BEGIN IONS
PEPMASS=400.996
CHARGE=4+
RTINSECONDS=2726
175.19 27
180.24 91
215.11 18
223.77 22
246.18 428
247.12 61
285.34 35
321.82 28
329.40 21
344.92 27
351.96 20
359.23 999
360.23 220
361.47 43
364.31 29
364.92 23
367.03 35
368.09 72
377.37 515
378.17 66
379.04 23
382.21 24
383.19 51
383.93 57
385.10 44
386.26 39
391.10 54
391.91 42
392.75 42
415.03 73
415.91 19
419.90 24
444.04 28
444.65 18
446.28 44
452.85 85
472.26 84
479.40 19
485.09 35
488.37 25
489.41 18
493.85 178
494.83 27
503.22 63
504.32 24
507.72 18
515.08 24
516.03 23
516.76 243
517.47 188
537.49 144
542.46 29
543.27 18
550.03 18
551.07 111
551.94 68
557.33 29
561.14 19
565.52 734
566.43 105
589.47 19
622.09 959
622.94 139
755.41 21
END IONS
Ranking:
* VKFITDKEAPLLAR | 75%
* VKFITDKEAPLIAR | 20%
Mass alone cannot separate the I and L versions.
Measured neutral mass: 1599.955 Da
Fragment annotation under the best match: 175.19 -> y1, 180.24 -> y3(2+), 246.18 -> y2, 359.23 -> y3, 360.23 -> y3 M+1, 377.37 -> b10(3+), 452.85 -> b12(3+) or y12-18(3+), 472.26 -> y4, 488.37 -> b4, 516.76 -> b9(2+), 565.52 -> b10(2+), 622.09 -> b11(2+)

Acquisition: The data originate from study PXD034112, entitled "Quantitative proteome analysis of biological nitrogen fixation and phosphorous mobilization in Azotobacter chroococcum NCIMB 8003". Experimental condition: organism: Azotobacter chroococcum; strain: NCIMB 8003; material: cells. Proteins were subjected to digestion with trypsin. Instrument used: Orbitrap Fusion. Fragmentation used: CID. The fragment scans are low resolution (about ±0.5 m/z).